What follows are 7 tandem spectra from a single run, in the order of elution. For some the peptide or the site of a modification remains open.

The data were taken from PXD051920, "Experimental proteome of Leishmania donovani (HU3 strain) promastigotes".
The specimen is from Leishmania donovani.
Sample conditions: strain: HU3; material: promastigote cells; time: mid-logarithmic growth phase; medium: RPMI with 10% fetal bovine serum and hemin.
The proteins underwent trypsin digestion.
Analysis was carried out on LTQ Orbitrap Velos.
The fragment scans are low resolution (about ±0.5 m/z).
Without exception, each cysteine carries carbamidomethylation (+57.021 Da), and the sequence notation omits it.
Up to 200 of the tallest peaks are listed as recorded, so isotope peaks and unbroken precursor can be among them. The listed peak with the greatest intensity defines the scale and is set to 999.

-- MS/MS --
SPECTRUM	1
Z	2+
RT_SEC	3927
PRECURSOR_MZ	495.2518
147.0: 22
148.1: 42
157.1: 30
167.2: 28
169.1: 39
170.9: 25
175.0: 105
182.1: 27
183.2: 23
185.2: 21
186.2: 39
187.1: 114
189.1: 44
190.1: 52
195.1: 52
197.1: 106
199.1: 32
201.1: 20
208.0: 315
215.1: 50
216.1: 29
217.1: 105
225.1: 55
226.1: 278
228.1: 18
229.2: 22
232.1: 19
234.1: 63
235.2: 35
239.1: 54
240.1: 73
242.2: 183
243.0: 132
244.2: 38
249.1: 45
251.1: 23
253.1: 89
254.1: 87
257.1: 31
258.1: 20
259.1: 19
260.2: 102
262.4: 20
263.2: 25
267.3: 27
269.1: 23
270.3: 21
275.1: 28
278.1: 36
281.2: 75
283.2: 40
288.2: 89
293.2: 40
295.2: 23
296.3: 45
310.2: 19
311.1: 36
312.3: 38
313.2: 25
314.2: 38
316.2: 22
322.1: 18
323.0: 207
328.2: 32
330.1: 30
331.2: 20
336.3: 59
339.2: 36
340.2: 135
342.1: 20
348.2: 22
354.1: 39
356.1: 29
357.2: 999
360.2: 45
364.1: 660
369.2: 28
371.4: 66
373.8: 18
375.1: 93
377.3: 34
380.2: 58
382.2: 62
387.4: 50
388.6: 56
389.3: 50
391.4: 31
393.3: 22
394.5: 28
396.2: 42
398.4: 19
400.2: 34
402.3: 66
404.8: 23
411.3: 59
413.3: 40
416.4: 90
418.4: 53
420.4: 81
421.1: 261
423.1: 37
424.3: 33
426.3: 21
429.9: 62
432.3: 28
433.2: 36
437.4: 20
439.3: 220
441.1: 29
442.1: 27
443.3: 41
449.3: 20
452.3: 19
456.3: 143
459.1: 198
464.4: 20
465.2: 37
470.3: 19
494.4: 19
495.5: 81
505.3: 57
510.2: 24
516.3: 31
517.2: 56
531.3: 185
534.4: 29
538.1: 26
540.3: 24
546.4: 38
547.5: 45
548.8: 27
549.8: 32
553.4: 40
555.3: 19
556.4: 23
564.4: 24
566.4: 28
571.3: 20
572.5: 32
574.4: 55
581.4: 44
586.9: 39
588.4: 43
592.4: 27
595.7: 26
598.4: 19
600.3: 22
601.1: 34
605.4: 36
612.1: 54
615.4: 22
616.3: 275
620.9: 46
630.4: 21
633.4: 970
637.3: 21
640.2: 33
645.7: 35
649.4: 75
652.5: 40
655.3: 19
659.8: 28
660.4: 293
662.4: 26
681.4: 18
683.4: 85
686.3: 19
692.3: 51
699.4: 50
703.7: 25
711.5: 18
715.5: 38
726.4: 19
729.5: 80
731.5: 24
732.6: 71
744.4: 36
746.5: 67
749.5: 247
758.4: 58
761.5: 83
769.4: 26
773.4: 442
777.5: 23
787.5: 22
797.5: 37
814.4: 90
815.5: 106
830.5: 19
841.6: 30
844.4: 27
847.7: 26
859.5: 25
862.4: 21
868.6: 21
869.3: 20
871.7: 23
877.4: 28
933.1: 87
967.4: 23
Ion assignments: 175.0 y1+, 189.1 a2+, 199.1 b2-H2O+, 217.1 b2+, 288.2 y2+, 416.4 y3+, 459.1 b4+, 531.3 y4+, 660.4 y5+, 773.4 y6+, 815.5 b7+
ID: TDLEDQIR
Assignment confidence: 0.85
Formula: C40H68N12O17; Cleavages seen: 6 of 7

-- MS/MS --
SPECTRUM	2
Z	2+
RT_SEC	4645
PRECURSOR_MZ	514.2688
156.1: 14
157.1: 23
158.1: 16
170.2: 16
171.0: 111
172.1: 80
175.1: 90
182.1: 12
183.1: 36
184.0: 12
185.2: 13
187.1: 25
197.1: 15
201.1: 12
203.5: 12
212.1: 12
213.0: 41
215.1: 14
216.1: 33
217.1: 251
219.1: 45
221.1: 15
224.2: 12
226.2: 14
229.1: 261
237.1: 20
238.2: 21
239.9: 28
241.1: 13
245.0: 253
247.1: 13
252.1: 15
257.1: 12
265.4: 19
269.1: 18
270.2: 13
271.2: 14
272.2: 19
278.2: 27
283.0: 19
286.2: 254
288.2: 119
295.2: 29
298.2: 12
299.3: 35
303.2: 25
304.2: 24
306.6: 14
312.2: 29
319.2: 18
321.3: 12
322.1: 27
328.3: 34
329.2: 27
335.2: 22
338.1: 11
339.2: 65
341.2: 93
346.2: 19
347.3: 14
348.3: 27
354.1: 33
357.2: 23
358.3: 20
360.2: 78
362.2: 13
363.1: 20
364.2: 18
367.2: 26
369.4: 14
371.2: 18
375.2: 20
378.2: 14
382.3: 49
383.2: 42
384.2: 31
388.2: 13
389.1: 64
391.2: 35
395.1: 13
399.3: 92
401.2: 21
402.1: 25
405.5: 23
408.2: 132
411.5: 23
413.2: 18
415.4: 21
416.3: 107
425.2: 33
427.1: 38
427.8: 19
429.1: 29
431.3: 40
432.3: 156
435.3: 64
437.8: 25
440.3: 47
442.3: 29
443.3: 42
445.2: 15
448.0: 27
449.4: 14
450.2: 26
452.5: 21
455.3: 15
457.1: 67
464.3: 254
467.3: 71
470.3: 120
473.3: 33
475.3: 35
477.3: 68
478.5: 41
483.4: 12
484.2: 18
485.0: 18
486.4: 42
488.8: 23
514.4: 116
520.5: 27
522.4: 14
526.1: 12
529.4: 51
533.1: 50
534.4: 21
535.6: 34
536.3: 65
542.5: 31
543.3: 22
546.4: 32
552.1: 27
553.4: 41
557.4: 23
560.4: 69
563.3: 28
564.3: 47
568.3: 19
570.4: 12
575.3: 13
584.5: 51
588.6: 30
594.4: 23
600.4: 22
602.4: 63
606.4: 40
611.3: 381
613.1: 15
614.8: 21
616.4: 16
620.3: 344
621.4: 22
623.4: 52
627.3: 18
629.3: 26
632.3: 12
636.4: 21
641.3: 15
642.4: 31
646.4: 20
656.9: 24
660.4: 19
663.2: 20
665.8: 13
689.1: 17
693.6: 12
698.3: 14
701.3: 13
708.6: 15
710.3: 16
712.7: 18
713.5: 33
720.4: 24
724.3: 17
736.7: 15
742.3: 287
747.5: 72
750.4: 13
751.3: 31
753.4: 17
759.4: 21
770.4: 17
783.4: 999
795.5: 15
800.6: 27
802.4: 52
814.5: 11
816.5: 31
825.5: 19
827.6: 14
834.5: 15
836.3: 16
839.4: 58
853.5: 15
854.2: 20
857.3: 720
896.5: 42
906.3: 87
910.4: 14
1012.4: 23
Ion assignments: 157.1 y1-H2O+, 175.1 y1+, 217.1 a2+, 245.0 b2+, 357.2 y3-H2O+, 375.2 y3+, 408.2 b3+, 432.3 y4+, 620.3 y6+, 621.4 y6+ M+1, 783.4 y7+, 896.5 y8+
ID: MLYSTGLSR
Assignment confidence: 0.85
Formula: C44H74N12O14S; Cleavages seen: 6 of 8

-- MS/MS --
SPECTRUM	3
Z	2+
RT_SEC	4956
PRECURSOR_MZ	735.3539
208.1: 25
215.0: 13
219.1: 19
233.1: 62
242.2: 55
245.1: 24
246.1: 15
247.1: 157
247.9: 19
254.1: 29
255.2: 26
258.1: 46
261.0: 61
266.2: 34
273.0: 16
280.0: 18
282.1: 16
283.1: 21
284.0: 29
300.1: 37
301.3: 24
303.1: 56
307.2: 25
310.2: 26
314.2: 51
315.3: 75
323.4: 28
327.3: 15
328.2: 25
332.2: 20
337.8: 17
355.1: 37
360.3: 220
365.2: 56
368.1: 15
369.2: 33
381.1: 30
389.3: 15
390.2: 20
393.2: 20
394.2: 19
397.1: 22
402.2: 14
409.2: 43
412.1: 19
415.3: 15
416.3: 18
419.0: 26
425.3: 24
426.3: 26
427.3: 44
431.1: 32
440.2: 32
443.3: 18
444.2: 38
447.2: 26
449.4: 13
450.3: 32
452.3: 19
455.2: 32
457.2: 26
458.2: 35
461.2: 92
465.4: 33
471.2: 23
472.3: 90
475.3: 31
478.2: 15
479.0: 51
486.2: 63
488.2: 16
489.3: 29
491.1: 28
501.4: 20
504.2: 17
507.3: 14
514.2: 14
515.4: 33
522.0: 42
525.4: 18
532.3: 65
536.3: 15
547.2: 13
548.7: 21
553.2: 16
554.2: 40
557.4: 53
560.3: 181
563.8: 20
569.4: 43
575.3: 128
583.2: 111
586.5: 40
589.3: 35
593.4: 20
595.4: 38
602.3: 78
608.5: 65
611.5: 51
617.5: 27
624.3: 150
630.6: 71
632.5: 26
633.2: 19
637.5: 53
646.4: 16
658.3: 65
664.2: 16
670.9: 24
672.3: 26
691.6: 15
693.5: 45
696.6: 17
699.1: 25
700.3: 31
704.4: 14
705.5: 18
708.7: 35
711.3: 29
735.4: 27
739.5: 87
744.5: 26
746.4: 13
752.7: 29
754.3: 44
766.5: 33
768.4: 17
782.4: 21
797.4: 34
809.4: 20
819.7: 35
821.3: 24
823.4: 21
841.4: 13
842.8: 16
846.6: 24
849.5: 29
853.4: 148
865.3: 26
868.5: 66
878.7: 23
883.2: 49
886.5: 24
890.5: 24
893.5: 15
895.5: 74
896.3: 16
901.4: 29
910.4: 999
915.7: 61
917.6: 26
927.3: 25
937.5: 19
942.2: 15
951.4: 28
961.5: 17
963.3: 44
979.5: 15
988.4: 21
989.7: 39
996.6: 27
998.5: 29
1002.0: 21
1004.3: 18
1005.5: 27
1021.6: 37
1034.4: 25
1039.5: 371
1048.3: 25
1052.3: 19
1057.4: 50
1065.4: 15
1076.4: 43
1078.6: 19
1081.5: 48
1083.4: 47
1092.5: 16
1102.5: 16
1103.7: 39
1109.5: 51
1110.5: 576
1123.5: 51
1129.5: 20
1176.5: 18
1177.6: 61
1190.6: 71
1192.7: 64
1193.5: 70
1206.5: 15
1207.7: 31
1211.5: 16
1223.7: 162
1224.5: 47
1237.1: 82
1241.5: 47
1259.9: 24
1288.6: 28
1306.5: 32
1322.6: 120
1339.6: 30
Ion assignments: 247.1 b2+, 360.3 b3+, 444.2 y4-NH3+, 461.2 y4+, 560.3 b5+, 575.3 y5+, 853.4 y7+, 895.5 b8+, 896.3 b8+ M+1, 910.4 y8+, 1039.5 y9+, 1110.5 y10+, 1123.5 b10+, 1223.7 y11+, 1224.5 y11+ M+1, 1306.5 b12-NH3+
ID: VFIAEGDYNNAEK
Assignment confidence: 0.98
Formula: C65H96N16O23; Cleavages seen: 8 of 12

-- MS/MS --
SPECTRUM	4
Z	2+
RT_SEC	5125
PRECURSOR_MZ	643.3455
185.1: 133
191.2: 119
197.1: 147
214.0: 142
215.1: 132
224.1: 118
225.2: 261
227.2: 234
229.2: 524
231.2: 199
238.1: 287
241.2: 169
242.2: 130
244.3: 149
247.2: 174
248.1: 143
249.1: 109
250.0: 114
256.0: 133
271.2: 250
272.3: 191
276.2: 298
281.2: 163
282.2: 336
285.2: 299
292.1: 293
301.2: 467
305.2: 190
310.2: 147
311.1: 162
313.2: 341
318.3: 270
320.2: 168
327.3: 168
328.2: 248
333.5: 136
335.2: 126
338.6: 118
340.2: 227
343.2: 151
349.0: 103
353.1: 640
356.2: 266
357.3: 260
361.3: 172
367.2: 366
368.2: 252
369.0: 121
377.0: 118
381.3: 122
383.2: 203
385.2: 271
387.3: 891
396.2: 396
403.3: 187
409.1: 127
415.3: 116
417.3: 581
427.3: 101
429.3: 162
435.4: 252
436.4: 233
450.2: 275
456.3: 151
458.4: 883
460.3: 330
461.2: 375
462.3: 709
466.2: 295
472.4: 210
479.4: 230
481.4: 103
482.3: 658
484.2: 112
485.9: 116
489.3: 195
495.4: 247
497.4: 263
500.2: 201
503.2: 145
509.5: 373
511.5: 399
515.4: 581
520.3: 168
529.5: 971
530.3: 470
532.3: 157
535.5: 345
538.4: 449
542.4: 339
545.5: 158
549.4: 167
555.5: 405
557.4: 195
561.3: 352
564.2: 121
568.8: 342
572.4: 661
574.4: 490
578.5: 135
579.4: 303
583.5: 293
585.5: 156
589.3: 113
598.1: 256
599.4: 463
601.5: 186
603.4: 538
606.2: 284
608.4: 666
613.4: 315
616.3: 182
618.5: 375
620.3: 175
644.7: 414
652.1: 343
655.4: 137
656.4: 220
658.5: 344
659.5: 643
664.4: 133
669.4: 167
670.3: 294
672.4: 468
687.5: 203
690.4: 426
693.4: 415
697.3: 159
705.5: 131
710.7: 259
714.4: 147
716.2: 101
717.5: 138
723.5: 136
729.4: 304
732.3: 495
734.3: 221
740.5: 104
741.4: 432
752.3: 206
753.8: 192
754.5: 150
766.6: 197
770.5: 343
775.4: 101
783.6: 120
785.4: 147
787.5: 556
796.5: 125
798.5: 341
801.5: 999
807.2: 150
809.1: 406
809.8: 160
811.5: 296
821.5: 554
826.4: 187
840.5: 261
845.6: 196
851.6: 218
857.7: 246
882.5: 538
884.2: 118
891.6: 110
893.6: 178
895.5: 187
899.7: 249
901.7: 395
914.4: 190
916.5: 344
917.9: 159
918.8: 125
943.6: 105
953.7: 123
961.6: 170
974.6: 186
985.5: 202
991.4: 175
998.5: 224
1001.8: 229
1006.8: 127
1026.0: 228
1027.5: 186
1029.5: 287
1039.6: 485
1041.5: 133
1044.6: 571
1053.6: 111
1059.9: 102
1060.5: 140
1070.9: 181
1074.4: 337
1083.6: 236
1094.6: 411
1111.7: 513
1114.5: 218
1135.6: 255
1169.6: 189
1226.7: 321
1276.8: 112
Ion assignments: 225.2 b2-NH3+, 387.3 y3+, 458.4 y4+, 481.4 b4-H2O+, 482.3 b4-NH3+, 529.5 y5+, 579.4 y10++, 658.5 y6+, 787.5 y7+, 916.5 y8+, 1044.6 y9+, 1111.7 b10+
ID: QLQEEEAALVR
Assignment confidence: 0.99
Formula: C54H92N16O20; Cleavages seen: 9 of 10

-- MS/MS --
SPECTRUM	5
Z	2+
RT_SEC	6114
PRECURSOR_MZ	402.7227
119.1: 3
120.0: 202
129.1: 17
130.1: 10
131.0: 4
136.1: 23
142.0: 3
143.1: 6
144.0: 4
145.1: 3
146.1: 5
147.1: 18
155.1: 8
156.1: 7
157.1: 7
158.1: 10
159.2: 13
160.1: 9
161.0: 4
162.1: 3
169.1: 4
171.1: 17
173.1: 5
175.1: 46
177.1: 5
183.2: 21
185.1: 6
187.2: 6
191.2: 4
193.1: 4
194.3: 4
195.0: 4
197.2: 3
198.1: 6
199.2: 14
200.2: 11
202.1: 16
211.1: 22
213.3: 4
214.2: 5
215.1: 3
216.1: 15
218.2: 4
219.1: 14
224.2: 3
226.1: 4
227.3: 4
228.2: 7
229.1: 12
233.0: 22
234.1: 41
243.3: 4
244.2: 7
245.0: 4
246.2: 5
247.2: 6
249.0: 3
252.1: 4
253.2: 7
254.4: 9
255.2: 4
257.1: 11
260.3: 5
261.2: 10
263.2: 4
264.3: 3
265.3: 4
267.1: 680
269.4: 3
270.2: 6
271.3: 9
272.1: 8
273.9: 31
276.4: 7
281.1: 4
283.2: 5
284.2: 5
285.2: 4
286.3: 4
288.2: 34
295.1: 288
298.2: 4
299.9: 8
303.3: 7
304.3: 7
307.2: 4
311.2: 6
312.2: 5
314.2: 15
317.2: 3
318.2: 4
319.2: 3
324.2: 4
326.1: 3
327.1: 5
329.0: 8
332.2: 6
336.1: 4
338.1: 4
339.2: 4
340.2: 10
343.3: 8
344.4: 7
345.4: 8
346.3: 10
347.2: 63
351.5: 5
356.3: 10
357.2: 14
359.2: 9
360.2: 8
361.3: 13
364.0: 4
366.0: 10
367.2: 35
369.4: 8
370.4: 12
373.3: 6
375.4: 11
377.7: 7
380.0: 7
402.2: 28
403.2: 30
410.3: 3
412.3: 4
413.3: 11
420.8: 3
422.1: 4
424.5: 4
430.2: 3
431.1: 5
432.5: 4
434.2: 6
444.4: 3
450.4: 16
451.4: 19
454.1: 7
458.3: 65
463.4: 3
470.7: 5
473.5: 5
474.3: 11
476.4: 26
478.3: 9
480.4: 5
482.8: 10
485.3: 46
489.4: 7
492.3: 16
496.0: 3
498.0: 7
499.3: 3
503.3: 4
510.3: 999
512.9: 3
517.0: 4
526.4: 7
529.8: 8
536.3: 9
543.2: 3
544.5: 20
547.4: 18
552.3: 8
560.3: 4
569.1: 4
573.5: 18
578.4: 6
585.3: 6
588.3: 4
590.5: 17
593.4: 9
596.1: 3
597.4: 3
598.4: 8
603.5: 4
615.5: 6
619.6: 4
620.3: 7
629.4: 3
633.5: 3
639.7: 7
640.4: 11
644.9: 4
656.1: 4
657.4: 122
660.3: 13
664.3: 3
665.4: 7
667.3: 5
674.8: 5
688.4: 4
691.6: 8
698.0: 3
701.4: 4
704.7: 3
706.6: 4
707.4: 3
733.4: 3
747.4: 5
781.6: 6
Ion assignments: -
ID: unassigned

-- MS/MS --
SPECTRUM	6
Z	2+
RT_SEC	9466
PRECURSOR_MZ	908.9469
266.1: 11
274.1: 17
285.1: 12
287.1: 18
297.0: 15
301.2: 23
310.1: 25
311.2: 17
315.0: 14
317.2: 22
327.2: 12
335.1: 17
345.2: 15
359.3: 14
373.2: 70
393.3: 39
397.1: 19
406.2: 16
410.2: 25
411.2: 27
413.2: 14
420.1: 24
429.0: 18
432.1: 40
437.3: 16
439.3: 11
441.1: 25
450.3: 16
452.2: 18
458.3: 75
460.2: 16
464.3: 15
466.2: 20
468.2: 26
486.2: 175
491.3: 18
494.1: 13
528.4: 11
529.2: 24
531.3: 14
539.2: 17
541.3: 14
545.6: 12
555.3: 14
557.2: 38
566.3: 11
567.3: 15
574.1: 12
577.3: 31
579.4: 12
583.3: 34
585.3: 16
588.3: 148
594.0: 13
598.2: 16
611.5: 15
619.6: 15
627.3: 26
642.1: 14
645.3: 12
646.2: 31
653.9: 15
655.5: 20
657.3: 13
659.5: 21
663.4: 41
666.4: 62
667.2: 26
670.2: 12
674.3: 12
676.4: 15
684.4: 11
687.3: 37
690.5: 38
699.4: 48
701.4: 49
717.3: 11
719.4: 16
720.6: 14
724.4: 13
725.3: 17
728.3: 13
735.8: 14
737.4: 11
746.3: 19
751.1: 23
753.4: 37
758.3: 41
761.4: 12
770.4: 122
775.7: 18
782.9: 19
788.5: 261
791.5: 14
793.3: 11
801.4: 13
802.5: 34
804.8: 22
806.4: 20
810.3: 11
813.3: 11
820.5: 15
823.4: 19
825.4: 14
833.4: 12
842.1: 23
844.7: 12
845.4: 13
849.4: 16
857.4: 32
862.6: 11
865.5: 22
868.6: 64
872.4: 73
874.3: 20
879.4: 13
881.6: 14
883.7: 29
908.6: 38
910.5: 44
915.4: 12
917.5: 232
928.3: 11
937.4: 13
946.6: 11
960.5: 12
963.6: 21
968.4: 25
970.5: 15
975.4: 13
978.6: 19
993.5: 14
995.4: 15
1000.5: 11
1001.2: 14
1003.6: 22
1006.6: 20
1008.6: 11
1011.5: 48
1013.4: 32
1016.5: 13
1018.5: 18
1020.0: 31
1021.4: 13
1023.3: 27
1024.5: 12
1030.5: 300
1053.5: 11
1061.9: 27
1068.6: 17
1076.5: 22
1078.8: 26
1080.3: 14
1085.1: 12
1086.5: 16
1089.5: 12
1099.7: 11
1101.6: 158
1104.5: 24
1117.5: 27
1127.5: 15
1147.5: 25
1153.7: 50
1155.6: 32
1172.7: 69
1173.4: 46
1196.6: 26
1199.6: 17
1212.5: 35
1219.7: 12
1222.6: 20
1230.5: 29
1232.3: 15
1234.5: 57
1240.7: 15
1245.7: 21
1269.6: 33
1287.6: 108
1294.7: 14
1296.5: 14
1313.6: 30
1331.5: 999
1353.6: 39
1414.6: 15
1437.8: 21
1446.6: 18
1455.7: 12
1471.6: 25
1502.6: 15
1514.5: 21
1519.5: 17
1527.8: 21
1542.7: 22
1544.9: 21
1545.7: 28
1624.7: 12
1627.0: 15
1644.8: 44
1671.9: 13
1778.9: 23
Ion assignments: 317.2 y2-H2O+, 373.2 b4+, 458.3 a5+, 468.2 b5-H2O+, 486.2 b5+, 577.3 y4+, 583.3 b6+, 690.5 y5+, 917.5 y7-H2O+, 1222.6 b12-H2O+, 1234.5 y10+, 1313.6 y11-H2O+, 1331.5 y11+, 1353.6 b13+
ID: AMIGLPPDSNMLLECR
Assignment confidence: 0.90
Formula: C76H129N21O24S3; Cleavages seen: 6 of 15

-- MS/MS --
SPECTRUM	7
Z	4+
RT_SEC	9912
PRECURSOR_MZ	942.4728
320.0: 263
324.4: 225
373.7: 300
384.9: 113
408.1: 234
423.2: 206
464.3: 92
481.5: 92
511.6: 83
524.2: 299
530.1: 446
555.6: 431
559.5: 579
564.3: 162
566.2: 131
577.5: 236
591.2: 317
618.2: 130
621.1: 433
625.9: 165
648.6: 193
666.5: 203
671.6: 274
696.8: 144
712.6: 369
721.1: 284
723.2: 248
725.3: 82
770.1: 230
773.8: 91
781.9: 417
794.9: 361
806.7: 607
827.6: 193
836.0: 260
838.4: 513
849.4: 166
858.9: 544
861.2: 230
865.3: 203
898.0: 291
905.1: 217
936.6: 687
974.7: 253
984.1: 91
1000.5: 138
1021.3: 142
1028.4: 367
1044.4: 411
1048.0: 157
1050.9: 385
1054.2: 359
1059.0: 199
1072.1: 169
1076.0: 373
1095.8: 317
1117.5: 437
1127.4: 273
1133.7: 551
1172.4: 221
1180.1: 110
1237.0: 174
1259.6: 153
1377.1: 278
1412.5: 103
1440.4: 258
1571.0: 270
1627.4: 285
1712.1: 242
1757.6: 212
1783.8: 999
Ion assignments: -
ID: unassigned